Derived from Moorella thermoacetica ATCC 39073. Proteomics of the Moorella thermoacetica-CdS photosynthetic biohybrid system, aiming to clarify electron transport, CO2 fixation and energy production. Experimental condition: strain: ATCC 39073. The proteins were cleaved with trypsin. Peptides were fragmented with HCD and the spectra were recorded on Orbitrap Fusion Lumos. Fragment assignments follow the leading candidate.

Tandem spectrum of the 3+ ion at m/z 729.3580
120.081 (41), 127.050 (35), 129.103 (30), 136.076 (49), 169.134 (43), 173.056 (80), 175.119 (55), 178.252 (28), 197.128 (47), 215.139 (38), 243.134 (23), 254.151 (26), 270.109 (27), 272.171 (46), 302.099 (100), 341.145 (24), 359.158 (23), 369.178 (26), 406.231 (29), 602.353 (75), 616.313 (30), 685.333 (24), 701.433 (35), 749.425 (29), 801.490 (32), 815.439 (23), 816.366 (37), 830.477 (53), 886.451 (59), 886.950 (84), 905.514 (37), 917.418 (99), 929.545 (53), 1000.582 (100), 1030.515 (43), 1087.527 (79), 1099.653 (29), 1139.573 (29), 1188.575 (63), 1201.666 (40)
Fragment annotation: 120.081: imm F, 129.103: y1-H2O+, 173.056: b2+, 254.151: PVG internal, 302.099: b3+, 406.231: y4+, 602.353: y6+, 749.425: y7+, 830.477: y8-H2O+, 886.451: y17++, 886.950: y17++ iso1, 905.514: y9+, 1139.573: y11+
Putative peptide: GDELPVSTFTPDGVFPVGTTK plus a sodium ion in place of a proton (+21.982 Da), site not determined (weak)
Measured neutral mass: 2185.052 Da